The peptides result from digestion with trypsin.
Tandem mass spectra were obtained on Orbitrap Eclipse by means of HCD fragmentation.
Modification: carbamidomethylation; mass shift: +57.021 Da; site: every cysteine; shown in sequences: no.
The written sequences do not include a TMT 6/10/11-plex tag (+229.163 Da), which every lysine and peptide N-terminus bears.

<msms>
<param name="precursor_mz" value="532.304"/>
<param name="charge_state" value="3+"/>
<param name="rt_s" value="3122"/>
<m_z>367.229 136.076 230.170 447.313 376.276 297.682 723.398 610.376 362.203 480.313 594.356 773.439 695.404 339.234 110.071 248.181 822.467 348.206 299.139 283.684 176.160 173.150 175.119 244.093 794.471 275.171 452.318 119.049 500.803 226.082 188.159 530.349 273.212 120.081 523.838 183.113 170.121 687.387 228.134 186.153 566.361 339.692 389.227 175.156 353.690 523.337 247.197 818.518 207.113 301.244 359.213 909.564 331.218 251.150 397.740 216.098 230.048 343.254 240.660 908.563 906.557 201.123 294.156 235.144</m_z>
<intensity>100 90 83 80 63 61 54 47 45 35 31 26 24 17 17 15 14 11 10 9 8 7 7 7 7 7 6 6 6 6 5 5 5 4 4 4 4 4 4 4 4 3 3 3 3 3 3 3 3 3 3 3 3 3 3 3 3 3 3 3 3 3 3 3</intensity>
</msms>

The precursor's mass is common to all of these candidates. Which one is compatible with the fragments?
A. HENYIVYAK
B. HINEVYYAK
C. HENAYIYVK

Final answer: B, HINEVYYAK. In terms of matched b and y ions, the counts are 4 for A, 12 for B and 2 for C.

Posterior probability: 0.99
What each peak is:
367.229 → b1
136.076 → imm. Y
230.170 → whole tag
447.313 → y2
376.276 → y1
297.682 → b3^2+
723.398 → b4
610.376 → y3
362.203 → b4^2+
480.313 → b2
594.356 → b3
773.439 → y4
695.404 → a4
339.234 → a1
110.071 → imm. H
822.467 → b5
244.093 → int. NE
794.471 → a5
452.318 → a2
226.082 → int. NE-18
228.134 → int. IN
566.361 → a3
353.690 → b4-17^2+
216.098 → int. NE-28
240.660 → b2^2+